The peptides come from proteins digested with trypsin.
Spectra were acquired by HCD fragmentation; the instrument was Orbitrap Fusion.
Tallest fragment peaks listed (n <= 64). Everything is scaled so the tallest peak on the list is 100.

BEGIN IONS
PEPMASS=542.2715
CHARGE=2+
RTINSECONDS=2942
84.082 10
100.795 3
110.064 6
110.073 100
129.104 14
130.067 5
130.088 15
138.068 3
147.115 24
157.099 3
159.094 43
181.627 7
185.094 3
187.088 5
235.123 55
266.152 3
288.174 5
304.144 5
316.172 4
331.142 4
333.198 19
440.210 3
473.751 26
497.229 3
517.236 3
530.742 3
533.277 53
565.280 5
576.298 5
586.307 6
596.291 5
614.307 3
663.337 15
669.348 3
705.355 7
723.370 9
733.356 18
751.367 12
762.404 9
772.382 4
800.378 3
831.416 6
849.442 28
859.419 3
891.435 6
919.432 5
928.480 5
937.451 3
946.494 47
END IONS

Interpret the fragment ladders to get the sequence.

Precursor at m/z 542.2715 and 2+, hence neutral mass 1082.528 Da.

In the y series, reading runs from the C-terminus and begins at water plus a proton (19.018):
y1 147.115: +128.097 = K
y2 333.198: +186.083 = W
y4 576.298: +243.100 = tentatively D + Q, or E + N, or G + W, order unknown
y5 663.337: +87.039 = S
y6 762.404: +99.067 = V
y7 849.442: +87.038 = S
y8 946.494: +97.052 = P
Last y ion to whole peptide (MH+): 137.04 = H

b ladder, read from the N-terminal end, beginning with a proton (1.007):
b2 235.123: +234.116 = tentatively A + Y, or F + S, or H + P, order unknown
b? 565.280: +330.157 = an unresolved gap
b? 751.367: +186.087 = W
b? 937.451: +186.084 = W
From the last b ion up to MH+ less water: 128.07 = K

The complement of y 576.298 lies 57.04 from b 565.280: G

The match is the peptide HPSVSGWWK. Its calculated mass is 1082.530 Da.

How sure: near certain, 99%
Labelled peaks: imm H = 110.073 | b2 = 235.123 | parent-H2O++ = 533.277 | y8 = 946.494 | imm W = 159.094 | y7 = 849.442 | y8++ = 473.751 | y1 = 147.115 | y2 = 333.198 | b7-H2O = 733.356 | y1-NH3 = 130.088 | y5 = 663.337 | y1-H2O = 129.104 | b7 = 751.367 | imm K-NH3 = 84.082 | a7 = 723.370 | y6 = 762.404 | b3-H2O = 304.144 | b6 = 565.280 | b8-H2O = 919.432 | y4 = 576.298 | y8-H2O = 928.480 | y2-NH3 = 316.172 | int. PS-CO = 157.099 | int. PS = 185.094 | b8 = 937.451 | int. PSVSGW = 614.307